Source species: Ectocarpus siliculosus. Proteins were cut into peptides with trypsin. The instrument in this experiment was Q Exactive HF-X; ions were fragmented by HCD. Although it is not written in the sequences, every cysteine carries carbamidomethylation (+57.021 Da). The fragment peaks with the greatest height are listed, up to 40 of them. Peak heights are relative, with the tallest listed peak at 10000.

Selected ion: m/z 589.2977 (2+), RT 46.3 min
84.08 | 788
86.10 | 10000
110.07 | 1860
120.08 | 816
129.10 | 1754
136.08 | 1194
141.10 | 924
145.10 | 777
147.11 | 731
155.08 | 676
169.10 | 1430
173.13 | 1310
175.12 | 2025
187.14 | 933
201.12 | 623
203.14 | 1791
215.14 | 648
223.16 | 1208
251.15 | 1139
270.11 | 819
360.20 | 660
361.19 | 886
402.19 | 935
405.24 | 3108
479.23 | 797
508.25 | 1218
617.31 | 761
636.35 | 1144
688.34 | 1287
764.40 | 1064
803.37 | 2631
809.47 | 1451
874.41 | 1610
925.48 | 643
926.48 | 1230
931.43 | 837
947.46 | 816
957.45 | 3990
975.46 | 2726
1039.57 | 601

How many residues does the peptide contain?
Length: 11 residues.

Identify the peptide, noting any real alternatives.
1. MRSELADATIA	secure, 99%

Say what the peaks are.
203.14 (y2); 617.31 (b5); 688.34 (b6); 803.37 (b7); 402.19 (b7++); 874.41 (b8); 975.46 (b9); 957.45 (b9-H2O); 479.23 (b9-H2O++); 947.46 (a9); 187.14 (internal TI-CO); 215.14 (internal TI); 86.10 (imm L/I)